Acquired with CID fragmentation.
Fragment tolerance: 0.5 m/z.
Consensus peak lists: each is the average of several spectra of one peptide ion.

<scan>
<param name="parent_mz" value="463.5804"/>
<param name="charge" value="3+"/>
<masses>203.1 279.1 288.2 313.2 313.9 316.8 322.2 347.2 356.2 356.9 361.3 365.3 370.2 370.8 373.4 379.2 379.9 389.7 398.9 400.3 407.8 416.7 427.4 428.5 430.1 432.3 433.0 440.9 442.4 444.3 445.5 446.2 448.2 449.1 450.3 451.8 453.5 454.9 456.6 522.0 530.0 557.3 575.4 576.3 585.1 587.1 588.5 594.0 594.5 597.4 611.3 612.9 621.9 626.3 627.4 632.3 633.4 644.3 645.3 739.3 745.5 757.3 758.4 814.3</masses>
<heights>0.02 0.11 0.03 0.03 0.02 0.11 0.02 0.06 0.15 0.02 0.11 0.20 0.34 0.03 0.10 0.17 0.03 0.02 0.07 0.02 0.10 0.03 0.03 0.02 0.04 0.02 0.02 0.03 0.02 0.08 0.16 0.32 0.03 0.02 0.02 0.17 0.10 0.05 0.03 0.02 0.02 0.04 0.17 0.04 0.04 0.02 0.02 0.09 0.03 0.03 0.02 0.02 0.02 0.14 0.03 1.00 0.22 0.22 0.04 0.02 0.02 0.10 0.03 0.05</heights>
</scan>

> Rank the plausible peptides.
1. DSKPESLGIDTVK (almost certain)

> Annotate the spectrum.
y3+ +TVK = 347.2, y5+ +ID = 575.4, y6+ +G = 632.3, y6++ = 316.8, y7+ +L = 745.5, y7++ = 373.4, y8++ +S = 416.7, y11++ +KPE = 594.0, b5++ = 279.1, b6+ +S = 644.3, b7+ +L = 757.3, b7++ = 379.2, b8+ +G = 814.3, b12++ = 621.9, y4-H2O+ = 444.3, b7-H2O+ = 739.3, b7-H2O++ = 370.2, b8++ or y8-H2O++ = 407.8, y5+ isotope = 576.3, y6+ isotope = 633.4, b6+ isotope = 645.3, b7+ isotope = 758.4

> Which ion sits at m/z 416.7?
The ion observed at m/z 416.7 is y8++. It represents the last 8 residues (SLGIDTVK), charge 2+.